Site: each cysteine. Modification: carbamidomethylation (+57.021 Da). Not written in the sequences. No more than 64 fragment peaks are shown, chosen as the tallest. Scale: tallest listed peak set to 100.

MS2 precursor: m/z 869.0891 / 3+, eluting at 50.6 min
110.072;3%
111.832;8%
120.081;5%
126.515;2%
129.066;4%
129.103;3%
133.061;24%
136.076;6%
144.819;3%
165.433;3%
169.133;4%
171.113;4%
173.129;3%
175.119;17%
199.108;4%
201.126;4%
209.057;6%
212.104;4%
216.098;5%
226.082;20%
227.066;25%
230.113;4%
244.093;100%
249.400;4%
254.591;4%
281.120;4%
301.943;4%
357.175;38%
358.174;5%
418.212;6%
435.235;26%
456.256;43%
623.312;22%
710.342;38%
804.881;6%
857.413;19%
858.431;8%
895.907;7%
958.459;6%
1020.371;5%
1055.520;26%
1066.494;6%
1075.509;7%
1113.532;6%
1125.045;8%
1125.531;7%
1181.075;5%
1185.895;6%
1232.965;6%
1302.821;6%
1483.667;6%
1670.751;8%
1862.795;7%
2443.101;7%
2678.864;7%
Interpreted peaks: 244.093 b2, 710.342 y6, 357.175 b3, 435.235 y3, 1055.520 y9, 227.066 b2-NH3, 623.312 y5, 226.082 b2-H2O, 857.413 y7, 175.119 y1, 1125.045 b20-H2O++, 1125.531 b20-NH3++, 418.212 y3-NH3, 136.076 Y immonium, 1483.667 y13, 1066.494 y18-NH3++, 958.459 y8, 120.081 F immonium, 1181.075 y20++, 216.098 a2, 171.113 internal PT-CO, 230.113 internal TQ, 199.108 internal PT, 212.104 internal TQ-H2O, 110.072 H immonium
Peptide: DQLVTQLHWQENGPTFSSTPYR isolated at M+1
Confidence: fairly high
Modified residues: none
Chemical formula: C116H170N32O37
Monoisotopic mass: 2603.2405 Da
Share of listed intensity explained: 66%
Source protein: Guanine nucleotide-exchange factor SEC12 (PREB, Q9HCU5)
Protein positions: 225-246
Neutral mass: 2604.245 Da (M+1 peak)
Order not fixed by the main ion series: D1-Q2, V4-W9, Q10-G13, S18-T19, P20-Y21

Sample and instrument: Origin (species): Homo sapiens. Digestion of the proteins employed trypsin. Fragmentation method: HCD.